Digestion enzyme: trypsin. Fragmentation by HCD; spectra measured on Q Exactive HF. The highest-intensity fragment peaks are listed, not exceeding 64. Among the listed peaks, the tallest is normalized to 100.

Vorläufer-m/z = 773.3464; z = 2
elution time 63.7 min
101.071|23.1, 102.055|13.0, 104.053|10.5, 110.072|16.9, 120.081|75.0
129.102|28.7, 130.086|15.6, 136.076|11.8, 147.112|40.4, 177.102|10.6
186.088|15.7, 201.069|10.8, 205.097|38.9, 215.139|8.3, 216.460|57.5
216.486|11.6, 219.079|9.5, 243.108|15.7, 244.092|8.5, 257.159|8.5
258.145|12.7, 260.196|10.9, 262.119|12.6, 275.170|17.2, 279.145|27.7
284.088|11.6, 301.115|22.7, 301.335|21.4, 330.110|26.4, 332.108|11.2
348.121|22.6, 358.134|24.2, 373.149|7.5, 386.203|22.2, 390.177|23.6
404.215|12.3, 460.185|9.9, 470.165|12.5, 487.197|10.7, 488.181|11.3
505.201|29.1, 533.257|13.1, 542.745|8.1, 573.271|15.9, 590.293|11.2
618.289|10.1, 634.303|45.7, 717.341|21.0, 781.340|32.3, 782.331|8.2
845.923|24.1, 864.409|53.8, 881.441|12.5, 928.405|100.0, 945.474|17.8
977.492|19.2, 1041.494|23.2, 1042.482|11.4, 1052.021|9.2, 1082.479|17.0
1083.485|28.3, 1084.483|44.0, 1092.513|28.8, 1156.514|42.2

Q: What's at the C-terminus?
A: It is lysine (K).

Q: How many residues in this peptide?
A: A total of 13 residues.

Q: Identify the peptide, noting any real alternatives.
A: FGGQDIFM(+15.99)TEEQK
Assignment confidence: 99%
Could also be: n/a

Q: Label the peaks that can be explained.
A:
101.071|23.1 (Imm-Q), 102.055|13.0 (Imm-E), 104.053|10.5 (Imm-M), 110.072|16.9 (?), 120.081|75.0 (Imm-F)
129.102|28.7 (y1-H2O), 130.086|15.6 (y1-NH3), 136.076|11.8 (?), 147.112|40.4 (y1), 177.102|10.6 (a2)
186.088|15.7 (int(GQ)), 201.069|10.8 (?), 205.097|38.9 (b2), 215.139|8.3 (?), 216.460|57.5 (?)
216.486|11.6 (?), 219.079|9.5 (?), 243.108|15.7 (int(GGQ)), 244.092|8.5 (int(QD)), 257.159|8.5 (y2-H2O)
258.145|12.7 (y2-NH3), 260.196|10.9 (?), 262.119|12.6 (b3), 275.170|17.2 (y2), 279.145|27.7 (?)
284.088|11.6 (?), 301.115|22.7 (int(GQD)), 301.335|21.4 (?), 330.110|26.4 (?), 332.108|11.2 (?)
348.121|22.6 (?), 358.134|24.2 (int(GGQD)), 373.149|7.5 (b4-NH3), 386.203|22.2 (y3-H2O), 390.177|23.6 (b4)
404.215|12.3 (y3), 460.185|9.9 (?), 470.165|12.5 (?), 487.197|10.7 (b5-H2O), 488.181|11.3 (b5-NH3)
505.201|29.1 (b5), 533.257|13.1 (y4), 542.745|8.1 (?), 573.271|15.9 (?), 590.293|11.2 (a6)
618.289|10.1 (b6), 634.303|45.7 (y5), 717.341|21.0 (y6-CH4SO), 781.340|32.3 (y6), 782.331|8.2 (?)
845.923|24.1 (?), 864.409|53.8 (y7-CH4SO), 881.441|12.5 (?), 928.405|100.0 (y7), 945.474|17.8 (?)
977.492|19.2 (y8-CH4SO), 1041.494|23.2 (y8), 1042.482|11.4 (?), 1052.021|9.2 (?), 1082.479|17.0 (?)
1083.485|28.3 (?), 1084.483|44.0 (?), 1092.513|28.8 (y9-CH4SO), 1156.514|42.2 (y9)